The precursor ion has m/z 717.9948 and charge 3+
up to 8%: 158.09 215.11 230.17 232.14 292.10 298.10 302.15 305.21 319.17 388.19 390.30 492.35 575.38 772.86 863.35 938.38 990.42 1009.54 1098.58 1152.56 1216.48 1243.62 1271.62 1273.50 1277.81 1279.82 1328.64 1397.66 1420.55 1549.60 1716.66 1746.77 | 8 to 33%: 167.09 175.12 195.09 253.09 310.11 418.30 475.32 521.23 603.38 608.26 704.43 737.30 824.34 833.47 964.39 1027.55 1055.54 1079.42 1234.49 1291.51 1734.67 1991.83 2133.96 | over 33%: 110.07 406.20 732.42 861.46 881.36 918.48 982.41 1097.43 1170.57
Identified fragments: 175.12: y1+; 232.14: y2+; 319.17: y3+; 406.20: y4+; 521.23: y5+; 608.26: y6+; 737.30: y7+; 824.34: y8+; 881.36: y9+; 982.41: y10+; 1097.43: y11+; 1234.49: y12+; 1291.51: y13+; 1420.55: y14+; 1549.60: y15+; 1734.67: y17+; 418.30: b1+; 475.32: b2+; 603.38: b3+; 732.42: b4+; 861.46: b5+; 918.48: b6+; 1055.54: b7+; 1170.57: b8+; 1271.62: b9+; 1328.64: b10+; 772.86: b12++; 1746.77: b14+; 158.09: y1-NH3+; 215.11: y2-NH3+; 302.15: y3-NH3+; 388.19: y4-H2O+; 863.35: y9-H2O+; 964.39: y10-H2O+; 1079.42: y11-H2O+; 1216.48: y12-H2O+; 1273.50: y13-H2O+; 1716.66: y17-H2O+; 1152.56: b8-H2O+; 1397.66: b11-H2O+; 390.30: a1+; 575.38: a3+; 704.43: a4+; 833.47: a5+; 1027.55: a7+; 1243.62: a9+; 167.09: internal GH-CO; 195.09: internal GH; 253.09: internal HD; 310.11: internal GHD; 110.07: imm. H; 305.21: intact tag
ID: (+304.21)-LGQEEGHDTGSESDSSGR [99%]
Modified residues: a TMTpro tag on the N-terminus; Elemental formula: C78[13C]7H135N25[15N]2O38; Calculated mass: 2150.9637 Da; Mass error: -0.5 ppm; Explained intensity: 93%; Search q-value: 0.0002; Protein's organism: Mus musculus; Neutral mass: 2150.963 Da; Residues the ladder does not order: none

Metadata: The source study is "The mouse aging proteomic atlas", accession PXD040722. Sample source (organism): Mus musculus. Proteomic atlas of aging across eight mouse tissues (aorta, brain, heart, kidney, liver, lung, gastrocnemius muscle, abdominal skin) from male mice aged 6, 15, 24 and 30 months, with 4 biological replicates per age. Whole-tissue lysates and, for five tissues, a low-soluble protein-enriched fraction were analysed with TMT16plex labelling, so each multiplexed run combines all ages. Recorded for this sample: strain: C57BL/6J; genotype: wild type; mixed in run: ages 6, 15, 24 and 30 months. Peptides were generated by digestion with trypsin. The measurements were made on Orbitrap Fusion Lumos.